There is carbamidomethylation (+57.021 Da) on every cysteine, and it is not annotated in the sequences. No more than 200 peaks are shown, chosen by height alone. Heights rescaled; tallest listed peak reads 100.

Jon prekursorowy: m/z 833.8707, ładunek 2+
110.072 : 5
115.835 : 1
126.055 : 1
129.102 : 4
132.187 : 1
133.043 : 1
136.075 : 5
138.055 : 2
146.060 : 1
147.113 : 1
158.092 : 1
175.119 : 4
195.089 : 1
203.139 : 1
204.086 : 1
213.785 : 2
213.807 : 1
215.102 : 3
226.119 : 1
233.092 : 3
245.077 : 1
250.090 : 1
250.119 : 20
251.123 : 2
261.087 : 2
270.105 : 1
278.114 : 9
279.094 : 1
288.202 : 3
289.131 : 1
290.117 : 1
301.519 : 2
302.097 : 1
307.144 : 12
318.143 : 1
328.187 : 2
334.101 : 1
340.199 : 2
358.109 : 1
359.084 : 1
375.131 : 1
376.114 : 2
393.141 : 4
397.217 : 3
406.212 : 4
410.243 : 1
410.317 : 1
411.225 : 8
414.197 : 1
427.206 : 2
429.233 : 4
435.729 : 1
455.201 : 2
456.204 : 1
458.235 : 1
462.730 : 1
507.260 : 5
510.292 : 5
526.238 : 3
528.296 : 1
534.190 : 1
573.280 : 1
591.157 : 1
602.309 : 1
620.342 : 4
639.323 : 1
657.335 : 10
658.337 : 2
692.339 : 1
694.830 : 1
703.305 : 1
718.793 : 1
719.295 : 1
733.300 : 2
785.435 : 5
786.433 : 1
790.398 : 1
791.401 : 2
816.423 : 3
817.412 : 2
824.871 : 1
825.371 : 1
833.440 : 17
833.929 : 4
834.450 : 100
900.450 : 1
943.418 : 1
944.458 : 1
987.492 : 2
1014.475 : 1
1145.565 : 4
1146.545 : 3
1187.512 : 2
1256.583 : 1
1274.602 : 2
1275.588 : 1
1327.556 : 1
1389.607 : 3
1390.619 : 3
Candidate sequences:
1. NYDEGTSDKPYGHAL - very high
Mods: none
Chemical formula: C72H103N19O27
Monoisotopic mass: 1665.7271 Da
Precursor mass error: -0.1 ppm
Bond coverage: 10 of 14
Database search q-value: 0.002
Cleavage: one end was not made by the enzyme
Fragment matches: a2 at 250.119 | y6 at 657.335 | b2 at 278.114 | immonium H at 110.072 | immonium Y at 136.075 | y7 at 785.435 | b3 at 393.141 | y11 at 1145.565 | y13 at 1389.607 | internal PYGHA at 526.238 | y13 isotope at 1390.619 | y4 at 397.217 | y9 at 987.492 | b2-17 at 261.087 | y3 at 340.199 | y6 isotope at 658.337 | a2 isotope at 251.123 | y12 at 1274.602 | internal PYGH at 455.201 | b3-17 at 376.114 | p-18^2 isotope at 825.371 | y12-18 at 1256.583 | y11^2 at 573.280 | internal DEG at 302.097 | y8 at 900.450 | p-18^2 at 824.871 | y2 at 203.139 | b3-18 at 375.131 | y7 isotope at 786.433 | b12 at 1327.556 | internal PYGH isotope at 456.204 | internal PYG at 318.143

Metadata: The sample comes from Dreissena rostriformis bugensis. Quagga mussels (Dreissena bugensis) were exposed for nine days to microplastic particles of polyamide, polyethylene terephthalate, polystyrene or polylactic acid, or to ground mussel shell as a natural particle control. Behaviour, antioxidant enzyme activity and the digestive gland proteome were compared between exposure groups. Digestive gland lysed in urea/thiourea/CHAPS buffer, sonicated, reduced, alkylated and trypsin-digested in solution; nano-LC on PepMap C18 (50 cm) with 170 min gradient; Q Exactive HF-X data-dependent acquisition, top 15. The sample: material: digestive gland. Protease for the digest: trypsin. The spectra were recorded on Q Exactive HF-X.